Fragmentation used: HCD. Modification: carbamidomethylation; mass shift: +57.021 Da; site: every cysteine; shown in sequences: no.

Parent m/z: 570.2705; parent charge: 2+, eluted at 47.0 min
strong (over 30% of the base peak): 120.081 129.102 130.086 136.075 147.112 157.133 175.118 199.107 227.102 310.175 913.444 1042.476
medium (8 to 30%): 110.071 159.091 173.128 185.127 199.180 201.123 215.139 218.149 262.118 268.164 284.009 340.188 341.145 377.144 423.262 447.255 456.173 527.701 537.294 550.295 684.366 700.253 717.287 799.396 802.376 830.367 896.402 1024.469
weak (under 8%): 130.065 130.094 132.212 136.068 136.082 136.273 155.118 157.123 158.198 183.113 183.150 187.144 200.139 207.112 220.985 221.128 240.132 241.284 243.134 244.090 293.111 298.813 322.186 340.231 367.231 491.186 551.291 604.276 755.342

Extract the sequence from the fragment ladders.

At charge 2+, a precursor m/z of 570.2705 gives a neutral mass of 1138.526 Da.

The y ions, taken from the C-terminus, build up from water plus a proton (19.018):
y1 147.112: +128.094 = K
y2 310.175: +163.063 = Y
y3 423.262: +113.087 = L/I
y4 537.294: +114.032 = N
y5 684.366: +147.072 = F
y6 799.396: +115.030 = D
y7 913.444: +114.048 = N
y8 1042.476: +129.032 = E
Mass difference, last y ion to MH+: 97.06 = P

Stepping through the b ions from the N-terminus, beginning from a proton (1.007):
b2 227.102: +226.095 = maybe E + P; order not shown
b3 341.145: +114.043 = N
b4 456.173: +115.028 = D
b6 717.287: +261.114 = maybe F + N; order not shown
b7 830.367: +113.080 = L/I
Interval from the last b ion to the full peptide (MH+ less H2O): 291.16 = maybe K + Y; order not shown

matched_peptide = PENDFNLYK; calculated_mass = 1138.529 Da. Telling L from I takes more than these masses.

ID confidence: secure
Peak assignments:
mz,ion
120.081,F immonium
129.102,y1-H2O
130.086,y1-NH3
136.075,Y immonium
147.112,y1
199.107,a2
227.102,b2
244.090,internal-EN
262.118,internal-FN
310.175,y2
341.145,b3
377.144,internal-NDF
423.262,y3
456.173,b4
491.186,internal-NDFN
537.294,y4
684.366,y5
700.253,b6-NH3
717.287,b6
799.396,y6
802.376,a7
830.367,b7
896.402,y7-NH3
913.444,y7
1024.469,y8-H2O
1042.476,y8